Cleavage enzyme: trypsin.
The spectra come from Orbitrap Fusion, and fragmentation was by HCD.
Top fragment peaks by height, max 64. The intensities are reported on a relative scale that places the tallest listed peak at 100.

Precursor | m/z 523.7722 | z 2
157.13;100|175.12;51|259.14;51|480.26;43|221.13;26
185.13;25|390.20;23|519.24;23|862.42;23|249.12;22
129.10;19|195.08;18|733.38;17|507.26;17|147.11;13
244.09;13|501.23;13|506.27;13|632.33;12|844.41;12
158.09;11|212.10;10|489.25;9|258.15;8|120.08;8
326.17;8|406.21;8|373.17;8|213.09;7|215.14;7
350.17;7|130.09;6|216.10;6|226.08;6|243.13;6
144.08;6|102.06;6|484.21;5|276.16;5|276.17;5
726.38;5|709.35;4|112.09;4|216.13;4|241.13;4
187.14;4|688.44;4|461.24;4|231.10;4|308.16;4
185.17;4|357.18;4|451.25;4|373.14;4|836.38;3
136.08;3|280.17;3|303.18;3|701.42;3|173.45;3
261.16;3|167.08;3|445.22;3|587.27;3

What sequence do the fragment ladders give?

The precursor, m/z 523.7722 with charge state 2+, has neutral mass 1045.530 Da.

With water plus a proton (19.018) as the starting point, the y ladder from the C-terminus reads:
y1 147.11: +128.09 = K
y2 276.16: +129.05 = E
y3 390.20: +114.04 = N
y4 519.24: +129.04 = E
y5 632.33: +113.09 = L/I
y6 733.38: +101.05 = T
y7 862.42: +129.04 = E
The last y ion falls 184.12 short of MH+, which corresponds to perhaps A + L/I (order unknown)

These steps get as far as <184.12>ETLENEK, leaving the gaps open. I and L are not distinguished.

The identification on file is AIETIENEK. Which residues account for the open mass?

184.12 = AI (calculated 184.121)
Its calculated mass is 1045.529 Da, and the precursor gives 1045.530.

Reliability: 99%
Explained peaks: 102.06 Imm-E, 129.10 y1-H2O, 130.09 y1-NH3, 147.11 y1, 157.13 a2, 185.13 b2, 258.15 y2-H2O, 276.16 y2, 357.18 internal-IEN, 373.14 internal-ENE, 373.17 y3-NH3, 390.20 y3, 501.23 y4-H2O, 519.24 y4, 632.33 y5, 733.38 y6, 844.41 y7-H2O, 862.42 y7